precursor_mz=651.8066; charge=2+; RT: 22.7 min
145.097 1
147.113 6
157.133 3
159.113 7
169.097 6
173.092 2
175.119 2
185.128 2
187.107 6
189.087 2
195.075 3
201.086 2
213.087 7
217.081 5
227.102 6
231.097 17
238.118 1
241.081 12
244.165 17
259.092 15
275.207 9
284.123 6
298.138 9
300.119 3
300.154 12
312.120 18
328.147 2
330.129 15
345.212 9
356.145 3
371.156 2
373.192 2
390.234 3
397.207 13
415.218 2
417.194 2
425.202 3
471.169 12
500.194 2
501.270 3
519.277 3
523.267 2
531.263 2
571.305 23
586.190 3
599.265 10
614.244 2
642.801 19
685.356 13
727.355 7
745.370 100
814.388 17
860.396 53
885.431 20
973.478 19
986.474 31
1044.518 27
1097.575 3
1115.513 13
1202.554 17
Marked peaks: y6 at 745.370, y7 at 860.396, y9 at 1044.518, parent-H2O++ at 642.801, y8 at 973.478, b3-H2O at 312.120, a2 at 231.097, b3 at 330.129, b2 at 259.092, internal-AIDP at 397.207, internal-AID at 300.154, b2-H2O at 241.081, internal-DPEE at 471.169, internal-PEEDK at 599.265, y2 at 275.207, internal-DP at 213.087, y6-H2O at 727.355, internal-PE at 227.102, y1 at 147.113, y3 at 390.234, y4 at 519.277, internal-AI-CO at 157.133, b4-H2O at 425.202, internal-PEE at 356.145, y4-H2O at 501.270, internal-EA at 201.086, internal-AI at 185.128, internal-EA-CO at 173.092, y6++ at 373.192
Peptide: EEAIDPEEDKK
Confidence in the match: 99%
PTMs: none; Explained intensity: 63%; Bond coverage: 8 of 10; Observed mass: 1301.599 Da; Residues whose order the peaks leave open: P6-E7

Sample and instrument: The origin of the sample is Arabidopsis thaliana. Proteins were digested with trypsin.